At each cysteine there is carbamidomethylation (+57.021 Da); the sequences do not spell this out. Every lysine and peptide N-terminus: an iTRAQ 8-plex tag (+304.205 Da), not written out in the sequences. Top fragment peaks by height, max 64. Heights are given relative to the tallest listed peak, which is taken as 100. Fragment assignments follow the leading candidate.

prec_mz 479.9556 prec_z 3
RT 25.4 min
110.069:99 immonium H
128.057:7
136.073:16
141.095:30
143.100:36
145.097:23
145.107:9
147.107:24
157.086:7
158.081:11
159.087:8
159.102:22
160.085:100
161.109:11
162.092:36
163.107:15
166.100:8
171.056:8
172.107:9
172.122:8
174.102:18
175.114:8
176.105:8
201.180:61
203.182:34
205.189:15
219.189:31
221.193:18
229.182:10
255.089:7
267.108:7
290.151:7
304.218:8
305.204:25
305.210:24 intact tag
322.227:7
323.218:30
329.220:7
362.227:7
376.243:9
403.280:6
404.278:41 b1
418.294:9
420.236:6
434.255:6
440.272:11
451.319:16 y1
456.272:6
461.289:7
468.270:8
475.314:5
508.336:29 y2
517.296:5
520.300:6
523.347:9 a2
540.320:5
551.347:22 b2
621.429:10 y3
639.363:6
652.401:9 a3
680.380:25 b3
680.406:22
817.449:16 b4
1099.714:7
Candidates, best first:
* VFEHIGK, probability 99%
PTMs: only the fixed ones | Formula: C53[13C]14H108N16[15N]2O16 | Intensity explained: 27% | Bonds covered: 6 of 6 | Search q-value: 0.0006 | Measured neutral mass: 1436.845 Da

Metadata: Sample: Mus musculus. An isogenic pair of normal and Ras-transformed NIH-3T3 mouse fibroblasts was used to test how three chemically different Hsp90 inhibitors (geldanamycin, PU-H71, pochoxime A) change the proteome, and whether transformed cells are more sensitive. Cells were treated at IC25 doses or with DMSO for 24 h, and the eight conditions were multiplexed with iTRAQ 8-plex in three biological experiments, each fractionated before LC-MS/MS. Sample details: material: cultured fibroblast cells; time: 24 h treatment; medium: DMEM with 10% fetal bovine serum; mixed in run: normal NIH-3T3 and Ras-transformed NIH-3T3 cells treated with vehicle (DMSO), geldanamycin, PU-H71 or pochoxime A. Protein cleavage by trypsin. MS instrument: TripleTOF 5600.